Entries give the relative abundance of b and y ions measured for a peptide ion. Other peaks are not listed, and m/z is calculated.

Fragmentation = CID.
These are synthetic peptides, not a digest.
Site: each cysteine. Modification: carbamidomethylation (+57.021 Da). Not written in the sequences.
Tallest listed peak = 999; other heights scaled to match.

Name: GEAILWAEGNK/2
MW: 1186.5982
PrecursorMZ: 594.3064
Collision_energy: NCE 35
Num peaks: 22
187.071 115 b2+
258.108 282 b3+
259.632 51 y5++
261.156 90 y2+
318.177 154 y3+
371.193 333 b4+
409.214 26 y7++
447.220 256 y4+
465.756 26 y8++
484.277 538 b5+
501.274 500 y9++
518.257 461 y5+
565.796 448 y10++
670.356 666 b6+
704.336 999 y6+
741.393 269 b7+
817.420 935 y7+
870.436 192 b8+
927.457 154 b9+
930.504 205 y8+
1001.541 141 y9+
1041.500 166 b10+

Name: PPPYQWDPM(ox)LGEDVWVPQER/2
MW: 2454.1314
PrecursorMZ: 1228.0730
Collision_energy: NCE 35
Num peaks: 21
529.273 306 y4+
583.287 27 b5+
628.341 67 y5+
769.367 27 b6+
814.421 67 y6+
884.394 999 b7+
913.489 266 y7+
981.446 80 b8+
1028.516 67 y8+
1128.482 27 b9+
1131.020 67 y18++
1179.547 226 y19++
1214.580 27 y10+
1327.664 13 y11+
1427.630 27 b12+
1542.657 133 b13+
1571.752 746 y13+
1686.779 40 y14+
1827.805 13 b15+
1872.859 27 y15+
1926.873 80 b16+

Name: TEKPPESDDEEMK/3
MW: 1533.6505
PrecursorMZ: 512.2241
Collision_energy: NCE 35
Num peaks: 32
204.102 10 y3++
231.098 170 b2+
278.153 140 y2+
326.136 10 y5++
341.674 120 b6++
359.193 20 b3+
383.650 20 y6++
385.190 30 b7++
407.196 30 y3+
427.166 90 y7++
442.703 50 b8++
456.245 40 b4+
491.687 40 y8++
500.217 350 b9++
536.238 60 y4+
540.214 30 y9++
553.298 20 b5+
564.738 20 b10++
588.740 240 y10++
629.260 50 b11++
651.265 120 y5+
652.787 999 y11++
682.341 120 b6+
694.780 20 b12++
717.309 290 y12++
766.292 100 y6+
769.373 40 b7+
853.324 190 y7+
884.400 10 b8+
982.367 10 y8+
1079.420 10 y9+
1176.473 20 y10+

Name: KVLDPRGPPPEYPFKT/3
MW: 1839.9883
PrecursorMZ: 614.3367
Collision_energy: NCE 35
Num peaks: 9
456.282 468 b4+
593.833 21 b11++
655.345 21 y5+
675.364 32 b12++
693.364 999 y12++
797.425 117 b14++
807.420 42 y14++
856.954 106 y15++
861.472 21 b15++

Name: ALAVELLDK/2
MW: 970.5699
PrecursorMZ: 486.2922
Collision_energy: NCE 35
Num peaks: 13
185.128 230 b2+
256.166 120 b3+
262.140 90 y2+
355.234 90 b4+
375.224 40 y3+
394.232 60 y7++
450.774 20 y8++
597.361 40 b6+
617.350 260 y5+
710.445 90 b7+
716.419 270 y6+
787.456 999 y7+
825.472 30 b8+